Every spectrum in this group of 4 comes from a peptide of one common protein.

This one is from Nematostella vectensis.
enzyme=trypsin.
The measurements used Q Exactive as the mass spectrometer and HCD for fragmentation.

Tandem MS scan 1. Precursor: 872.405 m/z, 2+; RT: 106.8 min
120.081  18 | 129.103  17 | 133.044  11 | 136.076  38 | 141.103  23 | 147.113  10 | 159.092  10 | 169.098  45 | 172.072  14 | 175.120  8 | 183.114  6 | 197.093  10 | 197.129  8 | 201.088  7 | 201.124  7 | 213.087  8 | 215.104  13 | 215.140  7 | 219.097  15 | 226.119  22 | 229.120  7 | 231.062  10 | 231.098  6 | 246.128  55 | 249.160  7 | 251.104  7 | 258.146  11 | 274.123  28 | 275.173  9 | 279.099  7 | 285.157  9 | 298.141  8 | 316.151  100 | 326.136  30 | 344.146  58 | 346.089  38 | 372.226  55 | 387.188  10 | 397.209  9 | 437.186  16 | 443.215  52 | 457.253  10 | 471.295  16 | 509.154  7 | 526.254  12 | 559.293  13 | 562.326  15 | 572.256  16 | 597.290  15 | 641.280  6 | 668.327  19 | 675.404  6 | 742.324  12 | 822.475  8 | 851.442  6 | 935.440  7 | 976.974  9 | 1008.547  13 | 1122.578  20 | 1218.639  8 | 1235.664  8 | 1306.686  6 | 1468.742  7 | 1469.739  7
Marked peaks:
- y1 +K, 147.113
- y2 +Q, 275.173
- y5 +STV, 562.326
- y6 +I, 675.404
- y7 +F, 822.475
- y9 +GE, 1008.547
- y10 +N, 1122.578
- y11 +L, 1235.664
- b2 +DD, 231.062
- b3 +D, 346.089
- b4 +Y, 509.154
- y1-H2O, 129.103
- y2-NH3, 258.146
- y11-NH3, 1218.639
- int. LNG, 285.157
- F immonium, 120.081
- Y immonium, 136.076
Best match: DDDYLNGEFISTVQK [very likely]

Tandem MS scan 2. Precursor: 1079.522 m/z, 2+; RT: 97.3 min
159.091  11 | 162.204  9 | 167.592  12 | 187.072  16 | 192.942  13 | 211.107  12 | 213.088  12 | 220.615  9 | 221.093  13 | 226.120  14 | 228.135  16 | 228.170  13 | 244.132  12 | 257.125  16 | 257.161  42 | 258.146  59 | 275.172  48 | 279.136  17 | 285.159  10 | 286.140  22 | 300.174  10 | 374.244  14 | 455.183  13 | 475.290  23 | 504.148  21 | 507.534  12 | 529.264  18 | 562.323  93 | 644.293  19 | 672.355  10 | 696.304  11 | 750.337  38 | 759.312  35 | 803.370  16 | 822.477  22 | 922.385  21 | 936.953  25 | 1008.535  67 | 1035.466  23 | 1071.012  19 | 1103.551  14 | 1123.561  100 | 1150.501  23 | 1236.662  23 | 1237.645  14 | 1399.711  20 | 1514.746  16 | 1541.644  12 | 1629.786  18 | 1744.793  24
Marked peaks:
- y2 +QK, 275.172
- y3 +V, 374.244
- y4 +T, 475.290
- y5 +S, 562.323
- y7 +FI, 822.477
- y9 +GE, 1008.535
- y10 +N(deam), 1123.561
- y11 +L, 1236.662
- y12 +Y, 1399.711
- y13 +D, 1514.746
- y14 +D, 1629.786
- y15 +D, 1744.793
- y16(2+) +K, 936.953
- b2 +DA, 187.072
- b3 +V, 286.140
- b5 +KD, 529.264
- b6 +D, 644.293
- b7 +D, 759.312
- b8 +Y, 922.385
- b9 +L, 1035.466
- b10 +N(deam), 1150.501
- y2-H2O, 257.161
- a3, 258.146
- prec-NH3(2+), 1071.012
- int. VQ, 228.135
- int. VK, 228.170
- int. KD, 244.132
Best match: DAVKDDDYLN(deam)GEFISTVQK [near certain]

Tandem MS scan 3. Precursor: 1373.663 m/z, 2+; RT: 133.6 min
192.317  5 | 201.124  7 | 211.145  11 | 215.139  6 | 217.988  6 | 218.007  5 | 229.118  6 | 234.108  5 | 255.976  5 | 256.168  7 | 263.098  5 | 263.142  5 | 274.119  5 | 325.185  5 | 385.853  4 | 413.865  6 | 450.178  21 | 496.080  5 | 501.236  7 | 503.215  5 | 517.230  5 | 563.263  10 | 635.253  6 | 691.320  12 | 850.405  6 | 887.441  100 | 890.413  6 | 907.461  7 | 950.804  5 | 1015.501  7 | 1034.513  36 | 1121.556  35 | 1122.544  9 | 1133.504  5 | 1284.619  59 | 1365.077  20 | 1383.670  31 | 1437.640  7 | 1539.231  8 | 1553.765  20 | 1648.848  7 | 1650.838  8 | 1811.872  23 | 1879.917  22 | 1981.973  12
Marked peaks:
- y3 +C(cam)DR, 450.178
- y4 +I, 563.263
- y5 +Q, 691.320
- y7 +PV, 887.441
- y8 +F, 1034.513
- y9 +S, 1121.556
- y10 +Y, 1284.619
- y11 +V, 1383.670
- y13 +GL, 1553.765
- y15 +EE, 1811.872
- y17 +GI, 1981.973
- b3 +GVV, 256.168
- b4-H2O, 325.185
- int. VY, 263.142
Best match: GVVSDGSYGIEEGLVYSFPVQIC(cam)DR [near certain]

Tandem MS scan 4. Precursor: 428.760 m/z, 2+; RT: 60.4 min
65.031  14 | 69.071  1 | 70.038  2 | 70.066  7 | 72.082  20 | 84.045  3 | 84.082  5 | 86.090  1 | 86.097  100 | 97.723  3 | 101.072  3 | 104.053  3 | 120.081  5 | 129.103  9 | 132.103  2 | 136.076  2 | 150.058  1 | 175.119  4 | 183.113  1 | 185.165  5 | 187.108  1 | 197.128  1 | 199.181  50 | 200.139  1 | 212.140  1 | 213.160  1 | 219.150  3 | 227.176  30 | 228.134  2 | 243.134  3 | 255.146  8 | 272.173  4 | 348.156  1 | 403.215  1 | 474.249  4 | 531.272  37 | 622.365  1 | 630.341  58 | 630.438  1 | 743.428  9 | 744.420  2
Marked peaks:
- y1 +R, 175.119
- y2 +P, 272.173
- y3 +M, 403.215
- y4 +A, 474.249
- y5 +G, 531.272
- y6 +V, 630.341
- y7 +L, 743.428
- b2 +IL, 227.176
- y2-NH3, 255.146
- a2, 199.181
- int. LV-CO, 185.165
- int. LV, 213.160
- int. VGA, 228.134
- P immonium, 70.066
- V immonium, 72.082
- L/I immonium, 86.097
- M immonium, 104.053
Best match: ILVGAMPR [near certain]

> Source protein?
Malate dehydrogenase, cytoplasmic (NEMVEDRAFT_v1g185681, A7S4V3).

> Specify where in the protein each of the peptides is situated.
ILVGAMPR (85-92), DAVKDDDYLNGEFISTVQK (211-229), DDDYLNGEFISTVQK (215-229), GVVSDGSYGIEEGLVYSFPVQICDR (270-294).

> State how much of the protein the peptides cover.
The peptides include 52 of the 333 residues of the protein (16%).